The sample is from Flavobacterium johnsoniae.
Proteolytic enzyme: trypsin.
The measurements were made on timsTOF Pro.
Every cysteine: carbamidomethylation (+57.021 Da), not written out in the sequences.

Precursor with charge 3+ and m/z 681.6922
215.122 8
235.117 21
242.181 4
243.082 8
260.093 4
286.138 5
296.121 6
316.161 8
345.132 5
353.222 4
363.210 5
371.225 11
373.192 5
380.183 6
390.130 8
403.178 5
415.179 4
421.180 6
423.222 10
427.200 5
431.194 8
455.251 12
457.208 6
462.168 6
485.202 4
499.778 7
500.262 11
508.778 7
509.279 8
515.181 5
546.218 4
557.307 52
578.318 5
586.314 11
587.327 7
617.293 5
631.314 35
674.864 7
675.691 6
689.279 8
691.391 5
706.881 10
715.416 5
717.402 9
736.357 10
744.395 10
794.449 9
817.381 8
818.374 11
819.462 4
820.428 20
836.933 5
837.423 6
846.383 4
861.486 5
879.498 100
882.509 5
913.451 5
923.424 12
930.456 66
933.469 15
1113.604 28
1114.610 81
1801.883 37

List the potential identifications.
LKEEMIADPHPVFLEFK (very strong)

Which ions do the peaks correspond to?
| m/z | ion |
|---|---|
| 423.222 | y3 |
| 879.498 | y7 |
| 508.778 | y8(2+) |
| 1113.604 | y9 |
| 557.307 | y9(2+) |
| 706.881 | y12(2+) |
| 836.933 | y14(2+) |
| 1801.883 | y15 |
| 371.225 | b3 |
| 500.262 | b4 |
| 631.314 | b5 |
| 316.161 | b5(2+) |
| 744.395 | b6 |
| 930.456 | b8 |
| 861.486 | y7-H2O |
| 499.778 | y8-H2O(2+) |
| 353.222 | b3-H2O |
| 913.451 | b8-NH3 |
| 675.691 | parent-H2O(3+) |
| 235.117 | internal-PH |
| 390.130 | internal-EEM |
| 421.180 | internal-ADPH |
| 431.194 | internal-MIAD |
| 691.391 | internal-PHPVFL |
| 509.279 | y8(2+) iso1 |

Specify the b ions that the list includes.
b3, b4, b5, b6 and b8.

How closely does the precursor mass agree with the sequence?
The computed m/z is 681.6922; the error is therefore 0.0 ppm.

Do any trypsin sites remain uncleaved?
The sequence shows 1: after K2.